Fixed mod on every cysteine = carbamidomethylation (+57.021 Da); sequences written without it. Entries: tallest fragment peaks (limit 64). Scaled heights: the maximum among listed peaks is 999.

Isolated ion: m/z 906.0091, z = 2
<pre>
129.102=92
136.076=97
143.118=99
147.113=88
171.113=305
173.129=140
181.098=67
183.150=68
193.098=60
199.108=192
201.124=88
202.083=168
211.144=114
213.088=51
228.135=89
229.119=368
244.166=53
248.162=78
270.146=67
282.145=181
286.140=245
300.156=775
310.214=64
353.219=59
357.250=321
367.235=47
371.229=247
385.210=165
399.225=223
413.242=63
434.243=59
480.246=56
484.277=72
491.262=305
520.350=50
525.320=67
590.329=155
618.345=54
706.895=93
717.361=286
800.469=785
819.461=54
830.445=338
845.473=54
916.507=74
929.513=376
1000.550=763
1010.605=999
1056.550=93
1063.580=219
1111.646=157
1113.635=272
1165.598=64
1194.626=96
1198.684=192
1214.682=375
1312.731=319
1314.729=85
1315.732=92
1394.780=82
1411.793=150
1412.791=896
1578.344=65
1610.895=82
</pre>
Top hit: SIPTPTTIAVINMDPLK
Match probability: 50%
Other candidates: SIPTPTTLAVINMDPLK, 50%
The I/L forms fit the peaks equally well.
Measured neutral mass: 1810.004 Da
Peak labels (best match): {"y1": 147.11, "y3": 357.25, "y6": 717.36, "y7": 830.45, "y8": 929.51, "y9": 1000.55, "y10": 1113.64, "y11": 1214.68, "y12": 1315.73, "y13": 1412.79, "y13^2+": 706.90, "y15": 1610.90, "b2": 201.12, "b4": 399.23, "y1-H2O": 129.10, "y13-H2O": 1394.78, "a2": 173.13, "a4": 371.23, "internal TPT-H2O": 282.15, "internal TPT": 300.16, "internal PTTI": 413.24, "internal PTTIA": 484.28}
Probable second peptide in the scan: LNGFNAMFAVQSIEAAK (2+, m/z 905.96): b2 228.14, y6 618.35, y8 845.47, y9 916.51, y10 1063.58, y11 1194.63

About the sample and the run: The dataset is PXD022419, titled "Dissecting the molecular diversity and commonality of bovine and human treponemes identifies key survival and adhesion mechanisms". Peptides were produced with trypsin as the protease. Data were collected on Q Exactive.